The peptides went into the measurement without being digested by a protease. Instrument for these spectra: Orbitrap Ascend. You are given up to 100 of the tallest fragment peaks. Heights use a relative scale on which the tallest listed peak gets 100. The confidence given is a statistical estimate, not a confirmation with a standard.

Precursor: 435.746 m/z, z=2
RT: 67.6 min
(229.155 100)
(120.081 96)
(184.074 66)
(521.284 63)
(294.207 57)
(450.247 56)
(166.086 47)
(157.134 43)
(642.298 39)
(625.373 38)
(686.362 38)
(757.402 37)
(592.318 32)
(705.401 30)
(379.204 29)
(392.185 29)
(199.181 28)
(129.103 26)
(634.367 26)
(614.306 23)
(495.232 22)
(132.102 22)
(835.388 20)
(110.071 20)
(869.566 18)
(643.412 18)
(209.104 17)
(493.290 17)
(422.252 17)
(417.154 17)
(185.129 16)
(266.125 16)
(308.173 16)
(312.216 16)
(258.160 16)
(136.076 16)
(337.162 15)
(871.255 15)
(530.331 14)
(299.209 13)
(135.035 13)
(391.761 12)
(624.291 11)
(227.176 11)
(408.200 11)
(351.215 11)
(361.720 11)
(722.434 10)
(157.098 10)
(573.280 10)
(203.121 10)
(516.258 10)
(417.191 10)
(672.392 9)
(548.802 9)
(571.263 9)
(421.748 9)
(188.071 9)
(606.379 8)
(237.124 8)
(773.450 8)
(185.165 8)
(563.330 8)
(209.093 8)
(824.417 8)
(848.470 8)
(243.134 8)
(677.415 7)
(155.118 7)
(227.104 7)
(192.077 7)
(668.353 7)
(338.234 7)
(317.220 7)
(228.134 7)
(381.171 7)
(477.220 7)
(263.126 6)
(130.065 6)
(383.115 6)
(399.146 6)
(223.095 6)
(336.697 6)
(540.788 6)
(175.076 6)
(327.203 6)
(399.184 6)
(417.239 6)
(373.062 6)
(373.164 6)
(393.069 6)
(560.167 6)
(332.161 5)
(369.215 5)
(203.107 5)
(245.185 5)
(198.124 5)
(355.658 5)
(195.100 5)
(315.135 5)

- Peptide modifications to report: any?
  No, there is none to report.

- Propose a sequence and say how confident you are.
  LALGHAAAF (prob. 0.99)

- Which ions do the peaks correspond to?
  110.07 (Imm-H), 120.08 (Imm-F), 157.13 (a2), 166.09 (y1), 185.13 (b2), 237.12 (y2), 266.13 (internal GHA), 308.17 (internal LGH), 337.16 (internal GHAA), 516.26 (y5), 563.33 (b6), 573.28 (y6), 634.37 (b7), 677.42 (a8), 686.36 (y7), 705.40 (b8), 757.40 (y8)

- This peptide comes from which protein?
  Glycosyltransferase 8 domain-containing protein 2 (GLT8D2, Q9H1C3), residues 173 to 181.

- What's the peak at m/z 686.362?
  The ion y7 accounts for m/z 686.362: the last 7 residues (LGHAAAF), charge 1+.

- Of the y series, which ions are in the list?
  y1, y2, y5, y6, y7 and y8.